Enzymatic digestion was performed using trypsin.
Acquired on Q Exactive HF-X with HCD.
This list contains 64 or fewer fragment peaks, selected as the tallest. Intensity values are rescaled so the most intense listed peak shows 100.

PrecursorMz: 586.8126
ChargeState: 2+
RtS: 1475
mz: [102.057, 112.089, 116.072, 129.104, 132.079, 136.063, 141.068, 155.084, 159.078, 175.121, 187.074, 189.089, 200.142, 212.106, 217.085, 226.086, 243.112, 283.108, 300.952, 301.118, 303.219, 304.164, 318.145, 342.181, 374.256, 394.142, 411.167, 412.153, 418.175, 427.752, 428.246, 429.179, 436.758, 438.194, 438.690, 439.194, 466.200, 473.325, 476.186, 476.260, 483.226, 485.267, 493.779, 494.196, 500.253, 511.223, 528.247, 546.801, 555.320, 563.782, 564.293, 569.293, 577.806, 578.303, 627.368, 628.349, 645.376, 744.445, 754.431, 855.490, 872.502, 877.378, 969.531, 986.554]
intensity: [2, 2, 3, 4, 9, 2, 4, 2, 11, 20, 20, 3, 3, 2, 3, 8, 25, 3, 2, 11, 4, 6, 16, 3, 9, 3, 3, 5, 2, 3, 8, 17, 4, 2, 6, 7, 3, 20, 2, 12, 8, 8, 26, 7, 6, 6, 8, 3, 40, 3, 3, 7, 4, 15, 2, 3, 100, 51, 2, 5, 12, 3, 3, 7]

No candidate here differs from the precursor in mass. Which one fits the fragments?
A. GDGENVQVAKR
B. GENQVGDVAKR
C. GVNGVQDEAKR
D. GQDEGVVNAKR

Option B, GENQVGDVAKR. Matched b and y fragment ions: 4 for A, 14 for B, 3 for C and 6 for D.

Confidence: very high
What each peak is: immonium E = 102.06, immonium R-17 = 112.09, a2 = 159.08, y1 = 175.12, b2 = 187.07, int(AK) = 200.14, int(NQ) = 243.11, b3-18 = 283.11, b3 = 301.12, y2 = 303.22, int(NQV) = 342.18, y3 = 374.26, b4-18 = 411.17, b4-17 = 412.15, y8-18(2+) = 427.75, y8-17(2+) = 428.25, b4 = 429.18, y8(2+) = 436.76, y4 = 473.33, y9-17(2+) = 485.27, y9(2+) = 493.78, a5 = 500.25, b5-17 = 511.22, b5 = 528.25, prec-18(2+) = 577.81, prec-17(2+) = 578.30, y6-18 = 627.37, y6-17 = 628.35, y6 = 645.38, y7 = 744.45, y8-17 = 855.49, y8 = 872.50, y9-17 = 969.53, y9 = 986.55